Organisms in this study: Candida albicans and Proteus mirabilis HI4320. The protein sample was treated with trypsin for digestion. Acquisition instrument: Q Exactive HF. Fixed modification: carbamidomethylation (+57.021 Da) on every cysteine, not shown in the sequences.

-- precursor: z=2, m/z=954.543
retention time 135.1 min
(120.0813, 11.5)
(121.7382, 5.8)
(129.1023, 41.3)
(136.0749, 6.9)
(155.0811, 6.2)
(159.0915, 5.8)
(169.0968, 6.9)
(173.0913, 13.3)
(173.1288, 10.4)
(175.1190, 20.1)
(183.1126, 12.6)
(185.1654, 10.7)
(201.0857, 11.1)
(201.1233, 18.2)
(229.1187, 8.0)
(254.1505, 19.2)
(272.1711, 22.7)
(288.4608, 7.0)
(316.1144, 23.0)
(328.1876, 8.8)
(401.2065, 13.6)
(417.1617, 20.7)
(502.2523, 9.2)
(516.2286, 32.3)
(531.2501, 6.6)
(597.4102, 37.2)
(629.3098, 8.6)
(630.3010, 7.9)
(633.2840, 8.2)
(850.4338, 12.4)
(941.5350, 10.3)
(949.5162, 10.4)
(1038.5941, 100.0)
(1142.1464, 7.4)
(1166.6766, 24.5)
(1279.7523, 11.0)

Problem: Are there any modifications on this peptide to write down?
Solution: None to report.

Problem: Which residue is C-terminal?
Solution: Arginine, written R.

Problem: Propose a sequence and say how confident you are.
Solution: VTAEDILKPGTADILVPR
Confidence: 0.99

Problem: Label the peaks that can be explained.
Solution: 155.0811 [int. PG], 173.0913 [int. TA], 173.1288 [a2], 175.1190 [y1], 183.1126 [b2-H2O], 201.0857 [int. AE], 201.1233 [b2], 229.1187 [int. DI], 254.1505 [b3-H2O], 272.1711 [y2], 316.1144 [int. AED], 401.2065 [b4], 417.1617 [int. TAED], 516.2286 [b5], 597.4102 [y5], 629.3098 [b6], 941.5350 [y9], 1038.5941 [y10], 1166.6766 [y11], 1279.7523 [y12]

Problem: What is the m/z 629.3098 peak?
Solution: m/z 629.3098: b6, the first 6 residues (VTAEDI), charge 1+.

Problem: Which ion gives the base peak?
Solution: The ion y10 gives the peak at m/z 1038.5941; it corresponds to the last 10 residues (PGTADILVPR), charge 1+.

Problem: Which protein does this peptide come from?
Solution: DNA-directed RNA polymerase subunit beta' (rpoC, B4EYU8, Proteus mirabilis), residues 843 to 860.